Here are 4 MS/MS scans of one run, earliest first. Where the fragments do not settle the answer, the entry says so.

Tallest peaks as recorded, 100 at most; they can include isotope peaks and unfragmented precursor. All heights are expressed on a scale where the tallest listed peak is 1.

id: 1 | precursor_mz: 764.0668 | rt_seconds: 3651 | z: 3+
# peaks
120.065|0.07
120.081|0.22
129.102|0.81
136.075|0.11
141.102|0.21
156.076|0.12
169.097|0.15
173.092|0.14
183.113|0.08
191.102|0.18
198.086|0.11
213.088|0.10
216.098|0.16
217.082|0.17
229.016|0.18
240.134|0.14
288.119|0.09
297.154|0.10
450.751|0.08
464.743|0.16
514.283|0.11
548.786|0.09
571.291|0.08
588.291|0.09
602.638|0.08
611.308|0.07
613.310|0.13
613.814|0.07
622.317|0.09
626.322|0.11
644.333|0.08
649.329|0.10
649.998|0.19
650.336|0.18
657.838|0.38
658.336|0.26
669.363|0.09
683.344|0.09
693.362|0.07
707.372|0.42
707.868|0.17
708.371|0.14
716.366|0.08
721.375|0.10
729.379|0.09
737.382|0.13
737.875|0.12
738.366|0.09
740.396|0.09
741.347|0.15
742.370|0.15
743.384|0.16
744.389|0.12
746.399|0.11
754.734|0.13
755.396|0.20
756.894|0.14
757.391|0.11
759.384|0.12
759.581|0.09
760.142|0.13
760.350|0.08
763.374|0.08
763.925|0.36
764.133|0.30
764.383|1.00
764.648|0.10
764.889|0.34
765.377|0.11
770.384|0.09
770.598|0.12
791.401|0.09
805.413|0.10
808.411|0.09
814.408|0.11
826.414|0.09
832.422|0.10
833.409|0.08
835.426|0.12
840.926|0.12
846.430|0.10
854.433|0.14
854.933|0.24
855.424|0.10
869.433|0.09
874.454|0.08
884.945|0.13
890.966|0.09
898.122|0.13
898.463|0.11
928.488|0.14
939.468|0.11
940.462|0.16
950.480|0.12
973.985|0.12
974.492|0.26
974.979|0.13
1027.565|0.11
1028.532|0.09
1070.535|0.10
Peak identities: 120.065 y1, 173.092 y2-H2O, 191.102 y2, 288.119 int. SEA, 464.743 b8++, 514.283 b9++, 548.786 b10-H2O++, 613.310 b11-H2O++, 613.814 b11-H2O++ iso1, 622.317 b11++, 649.329 b12-NH3++, 657.838 b12++, 658.336 b12++ iso1, 707.372 b13++, 707.868 b13++ iso1, 708.371 b13++ iso2, 756.894 b14++, 757.391 b14++ iso1, 791.401 b15-H2O++, 835.426 b16-NH3++, 884.945 b17-NH3++, 928.488 b8, 950.480 b18++, 1027.565 b9
Interpretation: KTK[+57.0215]EQANAVSEAVVSSVNTVAT
Reliability: very low
Other contenders: [+57.0215]-KTKEQANAVSEAVVSSVNTVAT [very low]; KTKE[+57.0215]QANAVSEAVVSSVNTVAT [very low]

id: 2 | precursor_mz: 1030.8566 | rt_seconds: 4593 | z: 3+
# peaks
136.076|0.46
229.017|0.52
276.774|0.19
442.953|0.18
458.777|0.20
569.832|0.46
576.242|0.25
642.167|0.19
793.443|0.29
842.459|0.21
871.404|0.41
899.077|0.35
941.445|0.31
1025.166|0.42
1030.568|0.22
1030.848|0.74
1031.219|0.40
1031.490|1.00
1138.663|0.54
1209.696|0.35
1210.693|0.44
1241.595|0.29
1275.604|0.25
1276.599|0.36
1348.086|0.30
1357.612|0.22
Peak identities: 136.076 imm Y, 569.832 b11++, 842.459 b16++, 1138.663 b11, 1209.696 b12, 1210.693 b12 iso1, 1275.604 y11, 1276.599 y11 iso1
Interpretation: KRVIISAPSADAPMFVMGVNHEKYDNSL selected as M+1
Reliability: low

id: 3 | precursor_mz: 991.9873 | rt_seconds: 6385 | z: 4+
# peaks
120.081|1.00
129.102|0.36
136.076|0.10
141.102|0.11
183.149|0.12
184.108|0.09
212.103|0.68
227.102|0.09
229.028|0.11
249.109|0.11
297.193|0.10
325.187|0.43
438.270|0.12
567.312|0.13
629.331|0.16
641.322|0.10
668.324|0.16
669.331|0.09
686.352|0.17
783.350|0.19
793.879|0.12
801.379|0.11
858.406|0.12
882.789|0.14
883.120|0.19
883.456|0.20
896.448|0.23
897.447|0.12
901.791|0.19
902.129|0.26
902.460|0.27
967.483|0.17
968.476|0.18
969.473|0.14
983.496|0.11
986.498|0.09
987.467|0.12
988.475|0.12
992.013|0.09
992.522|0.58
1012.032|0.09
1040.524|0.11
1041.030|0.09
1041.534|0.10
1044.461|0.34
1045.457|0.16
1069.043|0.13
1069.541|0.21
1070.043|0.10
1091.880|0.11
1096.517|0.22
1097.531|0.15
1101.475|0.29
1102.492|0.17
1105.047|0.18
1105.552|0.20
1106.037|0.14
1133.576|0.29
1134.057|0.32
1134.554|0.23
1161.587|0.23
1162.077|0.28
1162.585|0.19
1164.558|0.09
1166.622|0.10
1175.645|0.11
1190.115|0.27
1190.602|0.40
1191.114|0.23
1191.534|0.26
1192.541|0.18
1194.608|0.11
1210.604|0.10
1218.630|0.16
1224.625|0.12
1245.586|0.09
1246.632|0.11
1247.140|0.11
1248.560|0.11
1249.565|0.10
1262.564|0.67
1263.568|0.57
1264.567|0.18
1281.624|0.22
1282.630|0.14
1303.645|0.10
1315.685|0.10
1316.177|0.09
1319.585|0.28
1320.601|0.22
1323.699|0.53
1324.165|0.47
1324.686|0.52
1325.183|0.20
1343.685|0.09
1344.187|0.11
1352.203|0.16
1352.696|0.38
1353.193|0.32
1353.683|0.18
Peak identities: 120.081 imm F, 136.076 imm Y, 227.102 b2-NH3, 249.109 y2, 325.187 int. PNI, 438.270 int. PNIL, 567.312 int. PNILE, 629.331 b6, 641.322 y11++, 668.324 y6, 669.331 y6 iso1, 686.352 b7, 783.350 y7, 793.879 b16++, 801.379 b8, 896.448 y8, 897.447 y8 iso1, 901.791 y24+++, 902.129 y24+++ iso1, 902.460 y24+++ iso2, 967.483 y9, 987.467 precursor-H2O++++, 1012.032 y18++, 1044.461 b11, 1045.457 b11 iso1, 1069.043 y19++, 1069.541 y19++ iso1, 1070.043 y19++ iso2, 1096.517 y10, 1133.576 y20++, 1190.115 y21++, 1191.534 b12, 1192.541 b12 iso1, 1246.632 y22++, 1247.140 y22++ iso1, 1262.564 b13, 1263.568 b13 iso1, 1264.567 b13 iso2, 1281.624 y11, 1282.630 y11 iso1, 1303.645 y23++, 1343.685 y24-NH3++, 1344.187 y24-NH3++ iso1, 1352.203 y24++, 1352.696 y24++ iso1, 1353.193 y24++ iso2, 1353.683 y24++ iso3
Interpretation: KDATNVGDEGGFAPNILENSEALELVK[+57.0215]EAIDKAGYTE
Reliability: low
Other contenders: KDATNVGDEGGFAPNILENSE[+57.0215]ALELVKEAIDKAGYTE [very low]; KDATNVGDEGGFAPNILENSEALE[+57.0215]LVKEAIDKAGYTE [very low]

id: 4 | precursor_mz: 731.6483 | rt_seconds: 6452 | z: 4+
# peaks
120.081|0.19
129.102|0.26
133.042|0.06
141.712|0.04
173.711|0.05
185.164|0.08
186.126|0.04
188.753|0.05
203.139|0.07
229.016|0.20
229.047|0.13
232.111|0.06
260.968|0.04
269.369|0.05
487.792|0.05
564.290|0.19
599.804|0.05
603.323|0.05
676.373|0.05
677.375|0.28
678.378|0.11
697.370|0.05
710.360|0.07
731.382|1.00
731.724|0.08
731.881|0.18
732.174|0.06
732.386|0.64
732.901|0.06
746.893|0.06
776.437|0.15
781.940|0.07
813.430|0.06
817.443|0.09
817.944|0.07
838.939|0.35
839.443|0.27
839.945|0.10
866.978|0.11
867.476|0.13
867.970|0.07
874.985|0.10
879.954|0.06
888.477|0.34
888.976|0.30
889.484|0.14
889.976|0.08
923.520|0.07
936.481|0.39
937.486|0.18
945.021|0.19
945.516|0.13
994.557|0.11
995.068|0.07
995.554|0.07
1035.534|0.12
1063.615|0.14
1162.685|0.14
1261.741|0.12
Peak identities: -
Interpretation: no peptide assigned

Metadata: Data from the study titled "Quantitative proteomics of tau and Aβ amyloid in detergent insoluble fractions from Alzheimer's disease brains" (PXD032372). This sample is of Homo sapiens origin. Conditions of this sample: material: frontal cortex; clinical group: Alzheimer's disease. The peptides come from proteins digested with Lys-N. The measurements used Orbitrap Eclipse as the mass spectrometer and HCD for fragmentation.